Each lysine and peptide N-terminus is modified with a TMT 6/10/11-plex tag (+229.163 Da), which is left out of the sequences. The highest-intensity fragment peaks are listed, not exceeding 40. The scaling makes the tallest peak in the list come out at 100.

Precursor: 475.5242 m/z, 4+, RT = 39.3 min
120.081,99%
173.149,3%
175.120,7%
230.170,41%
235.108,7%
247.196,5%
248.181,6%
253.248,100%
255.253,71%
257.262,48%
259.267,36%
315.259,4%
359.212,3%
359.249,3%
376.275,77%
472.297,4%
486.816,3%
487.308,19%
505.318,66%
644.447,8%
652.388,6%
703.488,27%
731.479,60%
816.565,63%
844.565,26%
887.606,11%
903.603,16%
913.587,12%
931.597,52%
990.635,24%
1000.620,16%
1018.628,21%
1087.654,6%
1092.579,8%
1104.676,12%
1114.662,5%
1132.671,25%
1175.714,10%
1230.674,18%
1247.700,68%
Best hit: KGSISSNDFEK (confidence 0.99)
Molecular formula: C75[13C]12H142N17[15N]3O26 | Calculated monoisotopic mass: 1898.0718 Da | Precursor mass error: -2.1 ppm | Backbone bonds with an ion: 9 of 10 | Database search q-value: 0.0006 | Precursor neutral mass: 1898.068 Da | Order not fixed by the main ion series: K1-G2
Identified fragments:
* 120.081 = imm. F
* 376.275 = y1
* 1247.700 = b8
* 505.318 = y2
* 816.565 = a4
* 731.479 = b3
* 931.597 = b5
* 230.170 = intact tag
* 703.488 = a3
* 844.565 = b4
* 1132.671 = b7
* 990.635 = a6
* 1018.628 = b6
* 487.308 = y2-18
* 1230.674 = b8-17
* 903.603 = a5
* 1000.620 = b6-18
* 913.587 = b5-18
* 1104.676 = a7
* 644.447 = b2
* 652.388 = y3
* 1114.662 = b7-18
* 359.249 = y1-17

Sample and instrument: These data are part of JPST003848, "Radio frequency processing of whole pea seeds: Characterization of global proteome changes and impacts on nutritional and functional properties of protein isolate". The sample originates from Lathyrus oleraceus subsp. oleraceus. Experimental condition: material: seed protein isolate. Proteolysis: trypsin. For these measurements the instrument was Q Exactive.